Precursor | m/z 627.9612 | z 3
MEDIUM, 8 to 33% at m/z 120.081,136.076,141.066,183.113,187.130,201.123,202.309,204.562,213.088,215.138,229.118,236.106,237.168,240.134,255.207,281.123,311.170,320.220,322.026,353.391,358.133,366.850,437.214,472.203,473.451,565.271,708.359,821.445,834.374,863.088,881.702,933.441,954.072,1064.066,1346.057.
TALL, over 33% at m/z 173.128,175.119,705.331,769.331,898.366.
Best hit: SLNNELDVVEGM(+15.99)QFDR (0.90)
Formula: C78H124N22O30S; Calculated monoisotopic mass: 1880.8574 Da; Protein: Chaperonin GroEL (groEL, A0A2K8UEQ2); Position in protein: 182-197; Taxon: Candidatus Thiodictyon; Neutral mass: 1880.862 Da; Order not fixed by the main ion series: S1-L2, N3-V9, G11-M12, F14-D15
Annotated peaks:
mz,ion
769.331,y_6
173.128,a_2
175.119,y_1
705.331,y_6-CH4SO
898.366,y_7
437.214,y_3
834.374,y_7-CH4SO
933.441,y_8-CH4SO
201.123,b_2
565.271,y_4
358.133,internal-NNE
472.203,internal-NELD
120.081,Imm-F
183.113,b_2-H2O

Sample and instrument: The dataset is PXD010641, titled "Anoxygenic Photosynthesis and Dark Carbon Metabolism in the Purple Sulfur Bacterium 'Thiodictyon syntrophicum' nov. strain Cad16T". This one is from Candidatus Thiodictyon syntrophicum str. Cad16. Cell pellets lysed in sodium deoxycholate, sonicated, digested with iST kit; nanoLC C18 column, Q Exactive DDA, label-free quantification with MaxQuant. Sample details: strain: Cad16T; genome: GCA_002813775.1; material: cells from in situ dialysis bag culture; medium: autotrophic Pfennig's medium II; setting: Lake Cadagno chemocline, in situ. The protein sample was treated with trypsin for digestion. Fragmentation by HCD; spectra measured on Q Exactive.